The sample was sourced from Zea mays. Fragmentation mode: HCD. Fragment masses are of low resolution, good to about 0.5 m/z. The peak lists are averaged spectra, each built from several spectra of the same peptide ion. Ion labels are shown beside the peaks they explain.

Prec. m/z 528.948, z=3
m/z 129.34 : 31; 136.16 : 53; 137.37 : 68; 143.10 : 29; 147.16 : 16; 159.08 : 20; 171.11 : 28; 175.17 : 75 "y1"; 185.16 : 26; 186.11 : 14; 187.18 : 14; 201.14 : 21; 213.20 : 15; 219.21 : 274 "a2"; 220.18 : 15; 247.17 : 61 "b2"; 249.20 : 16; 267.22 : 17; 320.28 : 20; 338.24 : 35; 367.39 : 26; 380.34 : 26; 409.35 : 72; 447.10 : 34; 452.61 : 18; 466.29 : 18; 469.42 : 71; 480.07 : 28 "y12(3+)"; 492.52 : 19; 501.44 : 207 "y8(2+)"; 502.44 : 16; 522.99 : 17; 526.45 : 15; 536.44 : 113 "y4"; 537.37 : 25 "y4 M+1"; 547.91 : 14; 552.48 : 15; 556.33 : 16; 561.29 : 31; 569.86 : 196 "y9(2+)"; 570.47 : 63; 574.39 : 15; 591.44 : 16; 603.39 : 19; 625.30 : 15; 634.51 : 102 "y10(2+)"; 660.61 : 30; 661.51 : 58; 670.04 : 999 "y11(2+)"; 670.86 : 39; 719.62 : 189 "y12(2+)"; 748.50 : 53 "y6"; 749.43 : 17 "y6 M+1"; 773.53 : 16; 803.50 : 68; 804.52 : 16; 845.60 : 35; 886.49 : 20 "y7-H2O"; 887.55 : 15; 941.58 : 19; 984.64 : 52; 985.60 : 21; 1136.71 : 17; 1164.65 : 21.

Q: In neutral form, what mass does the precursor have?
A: The neutral mass is 1583.822 Da, from (m/z − 1.00728) × 3.

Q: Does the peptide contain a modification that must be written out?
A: Negative.

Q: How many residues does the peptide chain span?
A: Residues: 13.

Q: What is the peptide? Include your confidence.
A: FVAEHPRPDTFIR (prob. 0.99)